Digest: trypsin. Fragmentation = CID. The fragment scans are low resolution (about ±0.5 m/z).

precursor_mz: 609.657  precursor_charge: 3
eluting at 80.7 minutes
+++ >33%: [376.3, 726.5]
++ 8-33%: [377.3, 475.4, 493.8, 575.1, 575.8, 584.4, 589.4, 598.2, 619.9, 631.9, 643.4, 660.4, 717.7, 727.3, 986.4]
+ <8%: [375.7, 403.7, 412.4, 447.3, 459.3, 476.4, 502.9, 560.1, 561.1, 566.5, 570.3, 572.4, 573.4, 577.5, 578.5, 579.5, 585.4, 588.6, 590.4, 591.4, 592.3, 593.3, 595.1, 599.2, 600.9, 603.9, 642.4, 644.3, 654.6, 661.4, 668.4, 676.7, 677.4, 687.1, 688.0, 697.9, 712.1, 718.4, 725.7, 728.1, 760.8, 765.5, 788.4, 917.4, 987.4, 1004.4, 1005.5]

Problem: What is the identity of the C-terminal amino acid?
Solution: Lysine, K.

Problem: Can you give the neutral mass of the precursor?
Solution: Multiplying (m/z − 1.00728) by 3 gives a neutral mass of 1825.949 Da.

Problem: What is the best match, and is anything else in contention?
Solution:
#1 (+229.16)-DVTDQESYANVK(+229.16): very high

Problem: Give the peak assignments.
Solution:
mz,ion
376.3,y1
377.3,y1 iso1
475.4,y2
476.4,y2 iso1
493.8,b7-H2O^2
572.4,y3-NH3
573.4,y3-NH3 iso1
584.4,b8^2 or y8^2
589.4,y3
590.4,y3 iso1
619.9,b9^2
643.4,y4-NH3
644.3,y4-NH3 iso1
660.4,y4 or b4
717.7,b11-H2O^2
726.5,b11^2
788.4,b5
917.4,b6
986.4,b7-H2O
987.4,b7-H2O iso1
1004.4,b7
1005.5,b7 iso1

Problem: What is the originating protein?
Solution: Ras-related protein Rab-1B (RAB1B, Q9H0U4), residues 89 to 100 (shared; other genes: 1).

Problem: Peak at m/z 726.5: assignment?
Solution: m/z 726.5 is identified as b11^2, representing the first 11 residues (DVTDQESYANV), charge 2+.

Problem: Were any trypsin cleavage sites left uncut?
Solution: Missed cleavages: none.

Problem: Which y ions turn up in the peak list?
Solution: y1, y2 and y3.